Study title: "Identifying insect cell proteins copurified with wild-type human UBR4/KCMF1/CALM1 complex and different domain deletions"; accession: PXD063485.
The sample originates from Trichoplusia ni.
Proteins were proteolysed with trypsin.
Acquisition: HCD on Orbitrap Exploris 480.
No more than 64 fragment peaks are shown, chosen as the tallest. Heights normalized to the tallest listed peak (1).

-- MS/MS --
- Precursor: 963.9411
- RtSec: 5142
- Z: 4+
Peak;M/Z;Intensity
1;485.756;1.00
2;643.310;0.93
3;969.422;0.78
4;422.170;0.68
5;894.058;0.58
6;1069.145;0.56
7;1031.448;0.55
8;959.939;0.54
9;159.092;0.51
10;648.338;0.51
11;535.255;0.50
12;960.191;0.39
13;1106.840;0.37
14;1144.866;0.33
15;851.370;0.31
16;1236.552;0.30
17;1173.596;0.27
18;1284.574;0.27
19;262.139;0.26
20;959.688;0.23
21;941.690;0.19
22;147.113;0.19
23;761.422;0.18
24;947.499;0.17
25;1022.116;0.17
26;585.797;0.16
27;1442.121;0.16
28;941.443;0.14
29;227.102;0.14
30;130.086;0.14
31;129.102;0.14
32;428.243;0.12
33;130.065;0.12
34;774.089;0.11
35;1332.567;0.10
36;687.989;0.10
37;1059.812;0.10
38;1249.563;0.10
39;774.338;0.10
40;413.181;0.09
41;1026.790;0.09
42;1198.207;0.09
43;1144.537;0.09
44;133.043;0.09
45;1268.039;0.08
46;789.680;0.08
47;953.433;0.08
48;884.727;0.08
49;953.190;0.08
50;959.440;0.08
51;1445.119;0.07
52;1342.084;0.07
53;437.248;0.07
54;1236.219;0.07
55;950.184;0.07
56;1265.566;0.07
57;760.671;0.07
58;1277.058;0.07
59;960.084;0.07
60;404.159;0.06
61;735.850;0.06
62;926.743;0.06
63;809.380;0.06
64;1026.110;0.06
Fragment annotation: 147.113 = y1; 262.139 = y2; 422.170 = y3; 535.255 = y4; 648.338 = y5; 761.422 = y6; 947.499 = y7; 1173.596 = y9; 1284.574 = y22 2+; 1342.084 = y23 2+; 1442.121 = y25 2+; 428.243 = b7 2+; 485.756 = b8 2+; 585.797 = b10 2+; 643.310 = b11 2+; 735.850 = b14 2+; 809.380 = b15 2+; 953.433 = b17 2+; 687.989 = b18 3+; 851.370 = b23 3+; 894.058 = b24 3+; 969.422 = b26 3+; 1031.448 = b27 3+; 1069.145 = b28 3+; 1106.840 = b29 3+; 1144.537 = b30 3+; 1236.219 = b32 3+; 129.102 = y1-H2O; 130.086 = y1-NH3; 404.159 = y3-H2O; 1268.039 = b23-NH3 2+; 1445.119 = b26-NH3 2+; 959.440 = p-H2O 4+; 959.688 = p-NH3 4+; 227.102 = int(PE); 413.181 = int(PEW); 133.043 = imm(C(cam)); 159.092 = imm(W); 959.939 = p-NH3 4+ isotope; 960.191 = p-NH3 4+ 2nd isotope; 1144.866 = b30 3+ isotope
Best hit: RARTLQEDAEDAGGFC(cam)QRC(cam)GSGEQPEWILLC(cam)DK (confidence 99%)
PTMs: carbamidomethylation on C16, carbamidomethylation on C19 and carbamidomethylation on C31
Molecular formula: C159H250N50O56S3
Calculated monoisotopic mass: 3851.7414 Da
Precursor error: -1.6 ppm
Explained intensity: 83%
Bond coverage: 17 of 32
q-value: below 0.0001
Organism: Trichoplusia ni
Observed mass: 3851.735 Da
Order not shown by the fragments: R1-E7, A9-E10, A12-G14, C16-Q17, C19-E23, P25-E26